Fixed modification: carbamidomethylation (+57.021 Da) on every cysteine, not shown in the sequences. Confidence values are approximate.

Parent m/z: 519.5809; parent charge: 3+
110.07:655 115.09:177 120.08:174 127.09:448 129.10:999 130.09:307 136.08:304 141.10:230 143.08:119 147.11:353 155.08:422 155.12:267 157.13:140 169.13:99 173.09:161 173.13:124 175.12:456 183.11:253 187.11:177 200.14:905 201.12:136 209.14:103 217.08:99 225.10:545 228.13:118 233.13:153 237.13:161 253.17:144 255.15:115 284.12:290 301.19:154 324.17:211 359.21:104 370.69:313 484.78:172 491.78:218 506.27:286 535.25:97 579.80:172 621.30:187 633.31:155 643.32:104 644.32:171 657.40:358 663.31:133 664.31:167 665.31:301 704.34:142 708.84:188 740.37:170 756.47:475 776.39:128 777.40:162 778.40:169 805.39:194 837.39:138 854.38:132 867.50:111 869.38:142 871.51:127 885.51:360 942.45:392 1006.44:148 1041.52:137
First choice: NISHVHTM[Oxidation]DFSPR
Estimated confidence: 0.99
Chemical formula: C66H101N21O21S
Theoretical neutral mass: 1555.7202 Da
Protein: U3 small nucleolar RNA-associated protein 18 homolog (UTP18, Q9Y5J1)
Location: 520-532
Observed mass: 1555.721 Da
Residues whose order the peaks leave open: N1-I2, S3-V5, T7-M8, S11-P12
Assignments:
110.07 655 imm(H)
115.09 177 n/a
120.08 174 imm(F)
127.09 448 n/a
129.10 999 n/a
130.09 307 n/a
136.08 304 n/a
141.10 230 n/a
143.08 119 n/a
147.11 353 n/a
155.08 422 n/a
155.12 267 n/a
157.13 140 n/a
169.13 99 n/a
173.09 161 n/a
173.13 124 n/a
175.12 456 y_1
183.11 253 n/a
187.11 177 n/a
200.14 905 a_2
201.12 136 n/a
209.14 103 n/a
217.08 99 n/a
225.10 545 n/a
228.13 118 b_2
233.13 153 n/a
237.13 161 n/a
253.17 144 n/a
255.15 115 y_2-NH3
284.12 290 n/a
301.19 154 n/a
324.17 211 internal-SHV
359.21 104 y_3
370.69 313 n/a
484.78 172 n/a
491.78 218 n/a
506.27 286 y_4
535.25 97 n/a
579.80 172 n/a
621.30 187 y_5
633.31 155 y_11-CH4SO 2+
643.32 104 n/a
644.32 171 n/a
657.40 358 n/a
663.31 133 n/a
664.31 167 n/a
665.31 301 y_11 2+
704.34 142 y_6-CH4SO
708.84 188 n/a
740.37 170 n/a
756.47 475 n/a
776.39 128 n/a
777.40 162 n/a
778.40 169 n/a
805.39 194 y_7-CH4SO
837.39 138 n/a
854.38 132 n/a
867.50 111 n/a
869.38 142 y_7
871.51 127 n/a
885.51 360 n/a
942.45 392 y_8-CH4SO
1006.44 148 y_8
1041.52 137 y_9-CH4SO

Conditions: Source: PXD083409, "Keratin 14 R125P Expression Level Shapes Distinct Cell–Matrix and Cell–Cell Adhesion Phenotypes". The sample under study is from Homo sapiens. Sample details: material: integrin adhesion complexes from keratinocytes; time: 72 h culture; extract: DTBP-crosslinked integrin adhesion complex isolation, in-gel trypsin digestion. Cleavage enzyme: trypsin. Spectra from Q Exactive HF.